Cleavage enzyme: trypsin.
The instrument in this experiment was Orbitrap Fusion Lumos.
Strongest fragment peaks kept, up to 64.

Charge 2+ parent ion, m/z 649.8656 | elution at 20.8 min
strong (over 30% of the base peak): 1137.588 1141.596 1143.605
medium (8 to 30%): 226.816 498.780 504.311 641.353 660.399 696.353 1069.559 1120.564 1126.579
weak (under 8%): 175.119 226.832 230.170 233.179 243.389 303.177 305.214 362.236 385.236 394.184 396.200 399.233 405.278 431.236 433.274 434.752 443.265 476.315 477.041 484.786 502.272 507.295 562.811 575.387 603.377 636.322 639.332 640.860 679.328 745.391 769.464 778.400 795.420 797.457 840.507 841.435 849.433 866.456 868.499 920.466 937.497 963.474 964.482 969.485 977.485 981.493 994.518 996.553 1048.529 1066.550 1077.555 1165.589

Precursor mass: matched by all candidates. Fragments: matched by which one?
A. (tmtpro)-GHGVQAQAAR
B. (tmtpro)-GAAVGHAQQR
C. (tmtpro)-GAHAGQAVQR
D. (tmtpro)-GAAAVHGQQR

Answer: B ((tmtpro)-GAAVGHAQQR).

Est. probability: 0.99
Peak assignments:
* 175.119 = y1
* 303.177 = y2
* 305.214 = cleaved tag
* 362.236 = b1
* 394.184 = int. GHAQ
* 399.233 = b6++
* 405.278 = a2
* 431.236 = y3
* 433.274 = b2
* 434.752 = b7++
* 476.315 = a3
* 498.780 = b8++
* 502.272 = y4
* 504.311 = b3
* 562.811 = b9++
* 575.387 = a4
* 603.377 = b4
* 639.332 = y5
* 640.860 = p-H2O++
* 641.353 = p-NH3++
* 660.399 = b5
* 679.328 = y6-NH3
* 696.353 = y6
* 769.464 = a6
* 778.400 = y7-NH3
* 795.420 = y7
* 797.457 = b6
* 849.433 = y8-NH3
* 866.456 = y8
* 868.499 = b7
* 920.466 = y9-NH3
* 937.497 = y9
* 996.553 = b8